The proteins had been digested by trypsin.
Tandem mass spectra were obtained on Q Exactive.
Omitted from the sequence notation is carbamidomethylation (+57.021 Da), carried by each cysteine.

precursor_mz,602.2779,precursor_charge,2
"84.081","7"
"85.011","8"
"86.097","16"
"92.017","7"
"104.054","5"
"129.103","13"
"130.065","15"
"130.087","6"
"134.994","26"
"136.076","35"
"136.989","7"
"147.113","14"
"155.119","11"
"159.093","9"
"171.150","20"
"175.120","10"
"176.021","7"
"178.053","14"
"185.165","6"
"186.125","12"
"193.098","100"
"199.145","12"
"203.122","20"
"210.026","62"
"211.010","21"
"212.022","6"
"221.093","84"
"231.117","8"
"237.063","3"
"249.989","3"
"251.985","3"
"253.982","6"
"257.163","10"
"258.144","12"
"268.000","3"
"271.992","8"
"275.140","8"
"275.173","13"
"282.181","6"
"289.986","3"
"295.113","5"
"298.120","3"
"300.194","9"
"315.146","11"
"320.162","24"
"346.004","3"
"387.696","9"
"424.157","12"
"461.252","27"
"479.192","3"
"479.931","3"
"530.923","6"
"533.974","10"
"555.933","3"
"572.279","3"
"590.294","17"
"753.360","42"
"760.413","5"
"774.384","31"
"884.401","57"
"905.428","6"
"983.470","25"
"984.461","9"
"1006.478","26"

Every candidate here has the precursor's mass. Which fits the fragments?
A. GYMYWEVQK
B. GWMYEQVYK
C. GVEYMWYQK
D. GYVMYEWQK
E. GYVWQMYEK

The peptide is GYVMYEWQK (D). How many b and y ions match? 4 for A, 1 for B, 2 for C, 9 for D and 5 for E.

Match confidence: 99%
Peak labels: 84.081 -> immonium K-NH3, 104.054 -> immonium M, 129.103 -> y1-H2O, 130.087 -> y1-NH3, 136.076 -> immonium Y, 147.113 -> y1, 159.093 -> immonium W, 193.098 -> a2, 203.122 -> int VM-CO, 221.093 -> b2, 231.117 -> int VM, 257.163 -> y2-H2O, 258.144 -> y2-NH3, 275.173 -> y2, 295.113 -> int MY, 315.146 -> int WQ, 320.162 -> b3, 424.157 -> int MYE, 461.252 -> y3, 479.192 -> int YEW, 572.279 -> y4-H2O, 590.294 -> y4, 753.360 -> y5, 884.401 -> y6, 983.470 -> y7